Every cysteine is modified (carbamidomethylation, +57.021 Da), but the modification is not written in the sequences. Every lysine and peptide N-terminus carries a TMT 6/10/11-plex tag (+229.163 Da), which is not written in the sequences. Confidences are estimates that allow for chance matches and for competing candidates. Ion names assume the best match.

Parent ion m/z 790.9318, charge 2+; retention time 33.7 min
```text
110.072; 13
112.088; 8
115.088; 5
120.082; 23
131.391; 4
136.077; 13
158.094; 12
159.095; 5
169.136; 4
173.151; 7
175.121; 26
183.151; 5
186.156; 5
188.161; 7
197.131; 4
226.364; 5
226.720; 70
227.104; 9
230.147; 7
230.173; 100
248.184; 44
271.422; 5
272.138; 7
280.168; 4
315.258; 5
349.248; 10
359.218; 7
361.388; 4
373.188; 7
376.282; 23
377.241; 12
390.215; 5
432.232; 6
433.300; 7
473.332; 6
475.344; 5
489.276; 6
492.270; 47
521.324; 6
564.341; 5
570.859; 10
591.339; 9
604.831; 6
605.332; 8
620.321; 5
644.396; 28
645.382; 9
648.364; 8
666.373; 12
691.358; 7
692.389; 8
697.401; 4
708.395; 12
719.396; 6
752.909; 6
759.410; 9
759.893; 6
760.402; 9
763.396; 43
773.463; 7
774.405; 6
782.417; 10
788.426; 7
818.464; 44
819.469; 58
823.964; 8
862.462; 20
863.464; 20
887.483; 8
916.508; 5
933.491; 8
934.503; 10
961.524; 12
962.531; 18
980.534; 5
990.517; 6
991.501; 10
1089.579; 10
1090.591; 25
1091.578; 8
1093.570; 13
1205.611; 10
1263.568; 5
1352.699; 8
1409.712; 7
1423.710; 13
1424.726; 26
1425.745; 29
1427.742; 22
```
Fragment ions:
175.121 y1
390.215 y4
489.276 y5
620.321 y6
719.396 y7
818.464 y8
933.491 y9
990.517 y10
1089.579 y11
377.241 b1
492.270 b2
591.339 b3
648.364 b4
763.396 b5
862.462 b6
961.524 b7
158.094 y1-17
272.138 y3-17
373.188 y4-17
349.248 a1
782.417 prec-17^2
112.088 R-17 immonium
120.082 F immonium
230.173 cleaved tag
863.464 b6 13C
Top hit: FDVGN(+0.98)VVMVTGGR 99%
Modified residues: deamidation on N5; Chemical formula: C66[13C]4H114N17[15N]O21S; Error: +16.4 ppm; Intensity explained: 39%; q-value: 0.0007; Measured neutral mass: 1579.849 Da

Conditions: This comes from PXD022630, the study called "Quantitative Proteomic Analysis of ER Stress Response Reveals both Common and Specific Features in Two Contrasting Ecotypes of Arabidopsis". Organism of origin: Arabidopsis thaliana. Sample conditions: material: whole seedlings. The peptides result from digestion with trypsin. Mass spectrometer: Q Exactive. Fragmentation method: HCD.